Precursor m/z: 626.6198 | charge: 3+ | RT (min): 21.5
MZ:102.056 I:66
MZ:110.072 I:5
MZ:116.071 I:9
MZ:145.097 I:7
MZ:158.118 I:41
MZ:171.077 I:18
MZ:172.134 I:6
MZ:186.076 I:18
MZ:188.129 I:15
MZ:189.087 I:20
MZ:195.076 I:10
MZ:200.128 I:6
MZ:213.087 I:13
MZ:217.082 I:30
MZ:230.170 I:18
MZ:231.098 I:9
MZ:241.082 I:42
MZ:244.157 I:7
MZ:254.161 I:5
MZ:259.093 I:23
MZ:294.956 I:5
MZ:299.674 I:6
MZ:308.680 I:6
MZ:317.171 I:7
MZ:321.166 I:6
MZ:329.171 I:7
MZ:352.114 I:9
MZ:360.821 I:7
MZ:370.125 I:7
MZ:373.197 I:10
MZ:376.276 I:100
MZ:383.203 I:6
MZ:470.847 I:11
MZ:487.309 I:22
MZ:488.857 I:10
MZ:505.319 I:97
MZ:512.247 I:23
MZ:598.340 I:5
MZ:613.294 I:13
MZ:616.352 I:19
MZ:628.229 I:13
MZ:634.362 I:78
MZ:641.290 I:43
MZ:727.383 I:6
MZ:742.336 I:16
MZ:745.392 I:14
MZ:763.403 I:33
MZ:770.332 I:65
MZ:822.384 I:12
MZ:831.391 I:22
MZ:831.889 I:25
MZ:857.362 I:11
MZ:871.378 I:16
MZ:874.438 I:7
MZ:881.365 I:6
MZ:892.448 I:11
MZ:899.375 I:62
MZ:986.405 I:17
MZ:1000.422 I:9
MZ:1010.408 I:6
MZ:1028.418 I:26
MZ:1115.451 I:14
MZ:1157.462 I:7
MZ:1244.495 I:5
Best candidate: TDPREEEEEEEEK(+229.16), probability 99%
Molecular formula: C73[13C]4H121N18[15N]O35
Monoisotopic mass: 1876.8377 Da
Error: -0.1 ppm
Share of listed intensity explained: 69%
Bonds covered: 7 of 12
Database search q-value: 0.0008
Organism: Mus musculus
Observed mass: 1876.838 Da
Order not fixed by the main ion series: T1-D2, P3-E7
Fragment ions:
| m/z | ion |
|---|---|
| 376.276 | y1 |
| 505.319 | y2 |
| 634.362 | y3 |
| 102.056 | imm. E |
| 770.332 | int. PREEEE |
| 641.290 | int. PREEE |
| 241.082 | int. EE-H2O |
| 763.403 | y4 |
| 217.082 | b2 |
| 831.889 | y11²⁺ 13C |
| 512.247 | int. PREE |
| 259.093 | int. EE |
| 831.391 | y11²⁺ |
| 487.309 | y2-H2O |
| 189.087 | a2 |
| 616.352 | y3-H2O |
| 230.170 | intact tag |
| 986.405 | b8 |
| 745.392 | y4-H2O |
| 1115.451 | b9 |
| 213.087 | int. DP |
| 822.384 | y11-H2O²⁺ |
| 892.448 | y5 |
| 857.362 | b7 |
| 373.197 | y4-H2O²⁺ |
| 231.098 | int. EE-CO |
| 244.157 | y2-H2O²⁺ |
| 874.438 | y5-H2O |
| 308.680 | y3-H2O²⁺ |
| 383.203 | int. PRE |
| 254.161 | int. PR |
| 1244.495 | b10 |

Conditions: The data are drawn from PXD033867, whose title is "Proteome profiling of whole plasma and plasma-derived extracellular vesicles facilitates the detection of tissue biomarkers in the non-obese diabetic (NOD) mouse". The sample analysed here came from Mus musculus. Experimental condition: strain: NOD; fraction: HiRIEF fraction 02. Protease used: trypsin. Recorded with HCD fragmentation (instrument: Q Exactive HF).